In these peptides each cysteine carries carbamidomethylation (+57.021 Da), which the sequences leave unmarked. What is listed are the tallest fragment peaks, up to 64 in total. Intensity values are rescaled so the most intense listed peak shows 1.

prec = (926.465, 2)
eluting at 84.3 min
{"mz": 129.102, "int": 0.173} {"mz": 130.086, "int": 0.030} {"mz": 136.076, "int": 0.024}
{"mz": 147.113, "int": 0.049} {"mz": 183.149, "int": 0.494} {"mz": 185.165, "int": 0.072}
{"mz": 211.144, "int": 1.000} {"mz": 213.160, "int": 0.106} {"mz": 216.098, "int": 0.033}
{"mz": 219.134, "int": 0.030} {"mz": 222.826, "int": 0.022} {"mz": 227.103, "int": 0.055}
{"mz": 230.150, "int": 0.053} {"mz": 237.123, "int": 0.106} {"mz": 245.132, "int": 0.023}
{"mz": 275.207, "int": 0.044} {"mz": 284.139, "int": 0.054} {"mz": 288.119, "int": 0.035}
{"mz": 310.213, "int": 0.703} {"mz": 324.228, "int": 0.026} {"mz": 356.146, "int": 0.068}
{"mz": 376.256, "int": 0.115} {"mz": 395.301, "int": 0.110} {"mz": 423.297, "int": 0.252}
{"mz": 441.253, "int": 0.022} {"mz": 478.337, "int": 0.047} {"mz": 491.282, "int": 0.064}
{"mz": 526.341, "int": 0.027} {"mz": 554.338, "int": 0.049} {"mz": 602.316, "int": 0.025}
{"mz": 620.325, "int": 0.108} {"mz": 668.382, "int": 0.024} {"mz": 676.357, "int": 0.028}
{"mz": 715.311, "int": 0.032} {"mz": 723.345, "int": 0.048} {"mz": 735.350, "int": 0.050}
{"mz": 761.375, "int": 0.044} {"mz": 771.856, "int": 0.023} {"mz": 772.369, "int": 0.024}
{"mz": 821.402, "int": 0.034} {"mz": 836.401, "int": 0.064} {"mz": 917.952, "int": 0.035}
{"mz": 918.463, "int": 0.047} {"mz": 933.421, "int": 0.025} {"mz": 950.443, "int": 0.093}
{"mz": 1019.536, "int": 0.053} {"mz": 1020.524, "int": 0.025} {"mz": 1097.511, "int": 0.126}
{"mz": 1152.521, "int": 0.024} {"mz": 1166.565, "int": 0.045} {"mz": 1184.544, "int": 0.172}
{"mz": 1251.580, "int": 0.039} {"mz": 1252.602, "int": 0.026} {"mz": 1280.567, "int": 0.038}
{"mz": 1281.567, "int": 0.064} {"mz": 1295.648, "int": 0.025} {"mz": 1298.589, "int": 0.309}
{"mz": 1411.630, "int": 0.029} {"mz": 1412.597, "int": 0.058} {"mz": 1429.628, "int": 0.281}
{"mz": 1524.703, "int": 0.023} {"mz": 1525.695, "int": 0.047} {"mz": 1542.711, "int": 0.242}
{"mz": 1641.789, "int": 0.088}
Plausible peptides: {"PLVLMNSFNTDEDTKK": "firm"}
Calculated mass: 1850.9084 Da; Cleavages seen: 14 of 15; Residues whose order the peaks leave open: P1-L2
Fragment ions: {"y1-H2O": 129.10, "y1-NH3": 130.09, "y1": 147.11, "a2": 183.15, "internal LV-CO": 185.17, "b2": 211.14, "internal LV": 213.16, "internal NT": 216.10, "internal TK": 230.15, "internal LM": 245.13, "y2": 275.21, "b3": 310.21, "y3": 376.26, "a4": 395.30, "b4": 423.30, "y4": 491.28, "a5": 526.34, "b5": 554.34, "y5-H2O": 602.32, "y5": 620.33, "b6": 668.38, "y12++": 715.31, "y6": 735.35, "y13++": 771.86, "y7": 836.40, "parent-NH3++": 917.95, "y8-NH3": 933.42, "y8": 950.44, "y9": 1097.51, "y10": 1184.54, "y11-H2O": 1280.57, "y11-NH3": 1281.57, "y11": 1298.59, "y12-NH3": 1412.60, "y12": 1429.63, "y13-H2O": 1524.70, "y13-NH3": 1525.70, "y13": 1542.71, "y14": 1641.79}

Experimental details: Material from Homo sapiens was analysed. Sample conditions: material: liver tissue; method: LC-MS/MS, Q Exactive HF. The experiment used HCD for fragmentation.